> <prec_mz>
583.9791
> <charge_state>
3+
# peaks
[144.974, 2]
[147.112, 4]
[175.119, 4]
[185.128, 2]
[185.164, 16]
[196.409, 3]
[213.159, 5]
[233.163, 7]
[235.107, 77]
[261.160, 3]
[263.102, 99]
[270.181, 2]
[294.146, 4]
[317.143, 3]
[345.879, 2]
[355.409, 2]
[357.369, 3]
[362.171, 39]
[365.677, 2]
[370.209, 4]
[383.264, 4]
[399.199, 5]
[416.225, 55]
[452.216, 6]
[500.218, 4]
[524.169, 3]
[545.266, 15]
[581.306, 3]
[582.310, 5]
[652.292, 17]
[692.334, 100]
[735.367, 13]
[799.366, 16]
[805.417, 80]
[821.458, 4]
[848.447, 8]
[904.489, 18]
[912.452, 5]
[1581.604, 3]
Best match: VGILANNGVLFAESAM(ox)K
Estimated confidence: 90%
Lower-ranked matches: none
Modifications: oxidation on M16
Monoisotopic mass: 1748.9131 Da
Backbone bonds with an ion: 8 of 16
Taxon: Caenorhabditis elegans
Stretches of unproven order: V1-I3, A5-V9, A12-E13, S14-A15
Interpreted peaks: {"y1": 147.112, "b3": 270.181, "y2": 294.146, "b4": 383.264, "y4": 452.216, "y6": 652.292, "y7-CH4SO": 735.367, "y7": 799.366, "b9-NH3": 821.458, "y8-CH4SO": 848.447, "y8": 912.452}

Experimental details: The sample was prepared from Caenorhabditis elegans. Sample conditions: material: whole worm lysate, RNA bait pulldown; time: gravid adult; medium: NGM plates with E. coli HB101. Proteolysis: trypsin. Mass spectrometer: Q Exactive. Processing: isotope clusters collapsed and converted to charge 1; other peaks left as measured.